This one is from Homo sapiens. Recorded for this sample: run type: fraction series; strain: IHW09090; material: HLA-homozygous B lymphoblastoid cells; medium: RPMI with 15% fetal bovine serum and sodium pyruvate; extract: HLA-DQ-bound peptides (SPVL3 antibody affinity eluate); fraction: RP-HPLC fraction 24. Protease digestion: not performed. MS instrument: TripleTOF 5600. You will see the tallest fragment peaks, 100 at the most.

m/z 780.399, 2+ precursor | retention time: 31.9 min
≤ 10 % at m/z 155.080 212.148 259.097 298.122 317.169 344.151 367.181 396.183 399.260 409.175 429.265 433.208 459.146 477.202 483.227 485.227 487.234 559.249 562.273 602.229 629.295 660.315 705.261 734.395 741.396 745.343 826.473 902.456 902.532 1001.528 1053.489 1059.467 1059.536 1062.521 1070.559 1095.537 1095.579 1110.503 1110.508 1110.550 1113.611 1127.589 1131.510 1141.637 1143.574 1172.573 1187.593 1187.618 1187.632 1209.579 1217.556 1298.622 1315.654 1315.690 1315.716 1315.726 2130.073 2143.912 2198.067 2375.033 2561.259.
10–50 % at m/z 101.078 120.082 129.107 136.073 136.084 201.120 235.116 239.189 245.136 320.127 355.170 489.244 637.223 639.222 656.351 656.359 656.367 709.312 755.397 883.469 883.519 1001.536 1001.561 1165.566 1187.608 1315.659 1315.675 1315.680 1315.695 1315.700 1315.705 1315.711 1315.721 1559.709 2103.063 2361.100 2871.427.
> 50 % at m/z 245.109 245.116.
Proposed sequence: GDFLGAVKNVWQPE (secure)
Modifications: none
Explained intensity: 18%
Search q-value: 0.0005
Neutral mass: 1558.783 Da
Order taken from the database: G1-F3, A6-N9, P13-E14
Fragment assignments:
ion	m/z
y2+ +PE	245.116
y4+ +WQ	559.249
y9+	1070.559
y10+ +G	1127.589
b3+ +GDF	320.127
b4+ +L	433.208
b9+	902.456
b10+ +V	1001.536
b11+ +W	1187.618
b12+ +Q	1315.680
y10-NH3+	1110.550
F immonium	120.082